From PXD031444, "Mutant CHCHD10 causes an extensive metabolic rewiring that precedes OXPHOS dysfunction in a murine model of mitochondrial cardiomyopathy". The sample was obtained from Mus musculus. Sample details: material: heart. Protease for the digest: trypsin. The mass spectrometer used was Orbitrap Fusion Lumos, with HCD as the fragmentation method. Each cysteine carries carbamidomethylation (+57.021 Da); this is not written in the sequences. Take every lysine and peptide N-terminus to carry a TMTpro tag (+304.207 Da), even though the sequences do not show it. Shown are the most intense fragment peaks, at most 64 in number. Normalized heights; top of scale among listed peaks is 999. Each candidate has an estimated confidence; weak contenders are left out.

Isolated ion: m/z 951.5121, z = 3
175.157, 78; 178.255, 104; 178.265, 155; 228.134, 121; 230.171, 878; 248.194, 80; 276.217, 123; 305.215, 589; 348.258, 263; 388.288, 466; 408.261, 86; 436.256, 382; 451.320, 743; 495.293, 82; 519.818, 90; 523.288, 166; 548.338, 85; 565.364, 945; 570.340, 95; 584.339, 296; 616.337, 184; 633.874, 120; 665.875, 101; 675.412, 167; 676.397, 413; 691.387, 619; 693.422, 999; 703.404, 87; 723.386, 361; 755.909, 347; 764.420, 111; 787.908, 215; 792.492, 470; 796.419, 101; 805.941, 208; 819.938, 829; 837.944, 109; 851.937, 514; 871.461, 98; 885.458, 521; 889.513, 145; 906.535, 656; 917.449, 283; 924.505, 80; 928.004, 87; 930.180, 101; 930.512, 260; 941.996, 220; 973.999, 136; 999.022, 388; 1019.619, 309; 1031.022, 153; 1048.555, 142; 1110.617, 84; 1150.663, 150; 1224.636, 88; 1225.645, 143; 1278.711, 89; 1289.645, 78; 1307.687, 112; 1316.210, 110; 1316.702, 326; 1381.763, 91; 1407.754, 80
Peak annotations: {"internal LN": 228.134, "tag ion": 305.215, "a1": 408.261, "b1": 436.256, "y1": 451.320, "a2": 495.293, "b2": 523.288, "y2-NH3": 548.338, "y2": 565.364, "b5^2": 616.337, "b6^2": 665.875, "y3-H2O": 675.412, "y3-NH3": 676.397, "y3": 693.422, "b7^2": 723.386, "b8^2": 787.908, "y4": 792.492, "internal SM(ox)KE": 796.419, "b9^2": 851.937, "y5-NH3": 889.513, "y5": 906.535, "b10^2": 917.449, "precursor-CH4SO^3": 930.180, "precursor-CH4SO^3 M+1": 930.512, "b11^2": 973.999, "y6": 1019.619, "b12^2": 1031.022, "y7": 1150.663, "y8": 1278.711, "b7-CH4SO": 1381.763, "y9": 1407.754}
Likeliest peptide: MSM(ox)KEVDEQMLNVQNK
Match confidence: 98%
Molecular formula: C102[13C]21H209N25[15N]6O38S3
Calculated monoisotopic mass: 2851.5064 Da
Error: +2.8 ppm
Backbone bonds with an ion: 13 of 15
Neutral mass: 2851.514 Da
Order taken from the database: M3-E5